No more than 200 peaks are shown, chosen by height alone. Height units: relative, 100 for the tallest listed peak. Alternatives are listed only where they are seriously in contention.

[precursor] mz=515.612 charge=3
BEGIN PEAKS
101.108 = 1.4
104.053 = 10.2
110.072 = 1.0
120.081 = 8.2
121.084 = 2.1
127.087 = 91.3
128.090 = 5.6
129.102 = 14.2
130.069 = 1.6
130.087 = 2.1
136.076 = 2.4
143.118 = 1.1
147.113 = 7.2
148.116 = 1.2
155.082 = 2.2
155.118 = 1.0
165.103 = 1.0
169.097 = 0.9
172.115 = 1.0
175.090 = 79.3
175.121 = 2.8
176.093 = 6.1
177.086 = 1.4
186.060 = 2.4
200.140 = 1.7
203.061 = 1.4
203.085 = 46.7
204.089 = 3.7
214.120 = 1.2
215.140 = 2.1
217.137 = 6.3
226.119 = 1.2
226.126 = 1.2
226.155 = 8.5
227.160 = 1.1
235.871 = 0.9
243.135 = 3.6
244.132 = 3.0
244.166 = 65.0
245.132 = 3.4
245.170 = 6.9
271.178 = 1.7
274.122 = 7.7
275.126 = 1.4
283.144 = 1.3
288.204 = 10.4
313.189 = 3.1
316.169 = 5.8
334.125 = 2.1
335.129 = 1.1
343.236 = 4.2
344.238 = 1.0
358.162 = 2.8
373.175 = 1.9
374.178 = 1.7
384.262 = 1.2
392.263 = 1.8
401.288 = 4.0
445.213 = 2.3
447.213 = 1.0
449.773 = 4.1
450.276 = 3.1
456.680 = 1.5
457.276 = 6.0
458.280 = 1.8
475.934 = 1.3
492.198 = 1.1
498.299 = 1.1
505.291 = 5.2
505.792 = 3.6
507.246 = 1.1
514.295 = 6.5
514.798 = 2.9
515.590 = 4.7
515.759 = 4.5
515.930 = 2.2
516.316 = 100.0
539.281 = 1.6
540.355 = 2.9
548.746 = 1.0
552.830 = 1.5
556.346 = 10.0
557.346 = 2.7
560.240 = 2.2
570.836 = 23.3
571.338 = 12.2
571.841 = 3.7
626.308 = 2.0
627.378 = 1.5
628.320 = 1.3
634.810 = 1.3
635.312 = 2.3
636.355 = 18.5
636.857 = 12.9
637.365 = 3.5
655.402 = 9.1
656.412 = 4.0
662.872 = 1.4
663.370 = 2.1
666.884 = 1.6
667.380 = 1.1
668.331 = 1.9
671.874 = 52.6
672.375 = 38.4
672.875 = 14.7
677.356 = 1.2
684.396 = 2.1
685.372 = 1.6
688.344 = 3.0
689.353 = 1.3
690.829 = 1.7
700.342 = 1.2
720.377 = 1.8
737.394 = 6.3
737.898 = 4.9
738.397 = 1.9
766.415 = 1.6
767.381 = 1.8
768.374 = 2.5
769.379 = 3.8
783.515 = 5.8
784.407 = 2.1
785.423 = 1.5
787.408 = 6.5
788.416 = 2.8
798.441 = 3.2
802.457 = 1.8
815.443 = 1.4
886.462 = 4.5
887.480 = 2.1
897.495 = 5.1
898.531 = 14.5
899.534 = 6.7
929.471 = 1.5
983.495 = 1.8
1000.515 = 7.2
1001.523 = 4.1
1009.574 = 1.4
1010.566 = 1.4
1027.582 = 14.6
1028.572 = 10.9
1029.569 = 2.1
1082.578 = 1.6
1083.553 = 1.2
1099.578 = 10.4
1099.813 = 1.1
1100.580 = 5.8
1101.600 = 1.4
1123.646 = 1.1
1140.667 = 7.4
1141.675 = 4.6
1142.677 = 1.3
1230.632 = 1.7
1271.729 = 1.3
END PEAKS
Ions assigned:
y1+ +K	147.113
y2+ +P	244.166
y3+ +V	343.236
y4+ +N	457.276
y5+ +V	556.346
y7+ +KV	783.515
y7++	392.263
y8+ +D	898.531
y8++	449.773
y9+ +E	1027.582
y10+ +L	1140.667
y10++	570.836
y11++ +M	636.355
y12++ +A	671.874
y13++ +M	737.394
b2+ +AM	203.085
b3+ +A	274.122
y1-H2O+	129.102
y1-NH3+	130.087
y2-H2O+	226.155
y9-H2O+	1009.574
y9-H2O++	505.291
y10-NH3+	1123.646
y12-H2O++	662.872
y12-NH3++	663.370
a2+	175.090
VN internal	214.120
LE-CO internal	215.140
ML-CO internal	217.137
LE internal	243.135
ML internal	245.132
VVN internal	313.189
AML internal	316.169
MAM internal	334.125
LED internal	358.162
AMLE internal	445.213
MAML internal	447.213
imm K	101.108
imm M	104.053
y1+ M+1	148.116
a2+ M+1	176.093
b2+ M+1	204.089
y2-H2O+ M+1	227.160
y2+ M+1	245.170
b3+ M+1	275.126
MAM internal M+1	335.129
y3+ M+1	344.238
y8++ M+1	450.276
y4+ M+1	458.280
y9-H2O++ M+1	505.792
y5+ M+1	557.346
y10++ M+1	571.338
y10++ M+2	571.841
y11++ M+1	636.857
y12++ M+1	672.375
y12++ M+2	672.875
y13++ M+1	737.898
y13++ M+2	738.397
y8+ M+1	899.534
y10+ M+1	1141.675
y10+ M+2	1142.677
Candidate: AMAMLEDKVVNVPK
Chance of being right: 99%
Chemical formula: C67H117N17O20S2
Calculated mass: 1543.8102 Da
Bonds covered: 12 of 13
Measured neutral mass: 1543.814 Da

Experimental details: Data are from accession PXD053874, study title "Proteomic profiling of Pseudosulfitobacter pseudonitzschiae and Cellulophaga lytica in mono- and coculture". Species listed for the study: Cellulophaga lytica and Pseudosulfitobacter pseudonitzschiae. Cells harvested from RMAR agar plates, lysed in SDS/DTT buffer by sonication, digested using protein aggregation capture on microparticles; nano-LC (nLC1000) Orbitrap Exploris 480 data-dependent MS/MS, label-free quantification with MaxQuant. Sample details: material: cells from agar colonies; medium: RMAR agar (1.2% agar). Proteolytic enzyme: trypsin. Instrument: Orbitrap Exploris 480, HCD.